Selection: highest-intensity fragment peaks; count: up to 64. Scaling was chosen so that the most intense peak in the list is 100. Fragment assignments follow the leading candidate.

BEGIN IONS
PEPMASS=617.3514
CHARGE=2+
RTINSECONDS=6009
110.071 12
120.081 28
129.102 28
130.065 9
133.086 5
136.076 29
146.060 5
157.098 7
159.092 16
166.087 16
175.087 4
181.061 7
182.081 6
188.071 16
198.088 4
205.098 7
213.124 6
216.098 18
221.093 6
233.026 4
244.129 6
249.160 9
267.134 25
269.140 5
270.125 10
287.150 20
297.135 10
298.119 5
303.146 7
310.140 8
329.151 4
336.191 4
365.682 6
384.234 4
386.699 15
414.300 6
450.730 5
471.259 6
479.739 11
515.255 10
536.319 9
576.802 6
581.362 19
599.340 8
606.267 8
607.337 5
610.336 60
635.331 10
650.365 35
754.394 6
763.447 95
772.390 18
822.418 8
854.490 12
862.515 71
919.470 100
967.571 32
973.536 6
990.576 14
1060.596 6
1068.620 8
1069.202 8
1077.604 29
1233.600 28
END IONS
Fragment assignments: y1 166.087 | y2 267.134 | y4 536.319 | y5 650.365 | y6 763.447 | y7 862.515 | y8 990.576 | y9 1077.604 | b2 157.098 | b3 244.129 | b5 471.259 | b8 854.490 | b9 967.571 | b10 1068.620 | a2 129.102 | SQ-18 internal 198.088 | SQ internal 216.098 | LNR internal 384.234 | immonium F 120.081
First choice: GVSQVLNRLTF [very strong]
Formula: C55H92N16O16
Precursor error: +0.4 ppm
Cleavages seen: 9 of 10
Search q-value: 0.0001
Measured neutral mass: 1232.688 Da
Order not fixed by the main ion series: G1-V2

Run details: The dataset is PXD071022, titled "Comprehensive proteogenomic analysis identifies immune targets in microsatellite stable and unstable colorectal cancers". Sample origin: Homo sapiens. Conditions of this sample: material: primary tumor tissue (colon); clinical group: colorectal adenocarcinoma; extract: HLA class I peptides (W6/32 immunoprecipitation). No enzymatic digestion preceded the measurement of these peptides. Instrument of acquisition: Orbitrap Ascend.